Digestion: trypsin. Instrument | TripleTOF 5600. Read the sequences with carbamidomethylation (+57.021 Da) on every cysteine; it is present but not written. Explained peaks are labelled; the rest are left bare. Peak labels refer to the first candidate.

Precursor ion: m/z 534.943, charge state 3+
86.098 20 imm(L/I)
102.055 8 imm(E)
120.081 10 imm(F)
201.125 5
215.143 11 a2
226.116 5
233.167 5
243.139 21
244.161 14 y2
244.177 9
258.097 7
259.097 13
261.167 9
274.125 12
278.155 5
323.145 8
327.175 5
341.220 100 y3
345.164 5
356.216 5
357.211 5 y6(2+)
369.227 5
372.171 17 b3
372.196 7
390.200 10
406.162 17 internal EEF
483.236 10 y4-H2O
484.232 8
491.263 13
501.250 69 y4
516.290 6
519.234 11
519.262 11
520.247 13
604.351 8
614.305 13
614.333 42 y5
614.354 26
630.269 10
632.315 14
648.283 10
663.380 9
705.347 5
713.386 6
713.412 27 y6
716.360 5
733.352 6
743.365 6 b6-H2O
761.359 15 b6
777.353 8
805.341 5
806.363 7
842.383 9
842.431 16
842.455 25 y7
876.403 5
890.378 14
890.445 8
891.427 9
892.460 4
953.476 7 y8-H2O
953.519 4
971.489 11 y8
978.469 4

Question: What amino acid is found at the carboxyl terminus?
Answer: Lysine, i.e. K.

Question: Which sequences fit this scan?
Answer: IEEFLEEVLCPPK, 0.99

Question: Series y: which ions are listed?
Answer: y2, y3, y4, y5, y6, y7 and y8.

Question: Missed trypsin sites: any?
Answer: It has none.

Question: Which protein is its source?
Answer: Chloride intracellular channel protein 4 (CLIC4, Q9Y696), residues 91 to 103.

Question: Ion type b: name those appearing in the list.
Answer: b3 and b6.